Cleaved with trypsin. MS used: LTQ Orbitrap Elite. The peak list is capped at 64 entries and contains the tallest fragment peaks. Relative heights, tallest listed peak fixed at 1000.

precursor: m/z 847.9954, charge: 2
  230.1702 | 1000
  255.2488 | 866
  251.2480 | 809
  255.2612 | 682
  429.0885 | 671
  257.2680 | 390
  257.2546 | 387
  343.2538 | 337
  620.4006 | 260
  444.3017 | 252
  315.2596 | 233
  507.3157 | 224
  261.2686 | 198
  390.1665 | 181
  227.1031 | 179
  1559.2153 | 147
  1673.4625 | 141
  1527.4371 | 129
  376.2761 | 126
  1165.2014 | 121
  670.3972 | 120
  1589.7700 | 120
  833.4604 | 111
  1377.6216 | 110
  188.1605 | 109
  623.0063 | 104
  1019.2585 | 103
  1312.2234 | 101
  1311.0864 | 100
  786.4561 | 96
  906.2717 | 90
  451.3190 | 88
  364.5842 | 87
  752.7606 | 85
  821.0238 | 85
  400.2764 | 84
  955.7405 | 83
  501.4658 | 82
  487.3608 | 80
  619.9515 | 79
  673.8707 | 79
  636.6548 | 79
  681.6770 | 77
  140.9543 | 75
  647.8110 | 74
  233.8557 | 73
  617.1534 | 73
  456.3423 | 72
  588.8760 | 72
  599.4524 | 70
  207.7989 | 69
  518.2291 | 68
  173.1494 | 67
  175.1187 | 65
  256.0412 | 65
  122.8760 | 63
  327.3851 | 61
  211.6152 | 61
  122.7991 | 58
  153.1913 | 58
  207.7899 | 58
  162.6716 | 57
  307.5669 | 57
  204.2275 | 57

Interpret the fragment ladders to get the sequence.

The precursor appears at m/z 847.9954 with charge 2+; its neutral mass is 1693.976 Da.

y-ion ladder, read starting at the C-terminus, from H2O plus a proton (19.018):
y1 376.2761: +357.2583 = K(+229.16)
y2 507.3157: +131.0396 = M
y3 620.4006: +113.0849 = L/I
Delta mass, final y ion to intact peptide (MH+): 1074.58 = residues left unassigned

From the N-terminus, the b series, with one proton (1.007) as its origin:
b1 343.2538: +342.2465 = L/I with the terminal +229.16
b2 444.3017: +101.0479 = T
b4 670.3972: +226.0955 = maybe E + P; order not shown
b5 833.4604: +163.0632 = Y

b 833.4604 plus y 620.4006 differs from the neutral mass plus two protons by 242.13 = maybe E + L/I; order not shown

That gives [TMT6plex]-LT[226.0955 Da]Y[242.13 Da]LMK[TMT6plex]; these steps do not settle the rest. Mass does not tell L from I, so L stands for either.

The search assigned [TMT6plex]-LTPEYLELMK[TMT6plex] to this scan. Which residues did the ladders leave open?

226.0955: PE, 226.095 by calculation
242.13: LE, 242.127 by calculation
The peptide's calculated mass is 1693.973 Da.

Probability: 0.99
Matched peaks: tag ion 230.17, b1 343.25, y3 620.40, b2 444.30, a1 315.26, y2 507.32, y1 376.28, b4 670.40, b5 833.46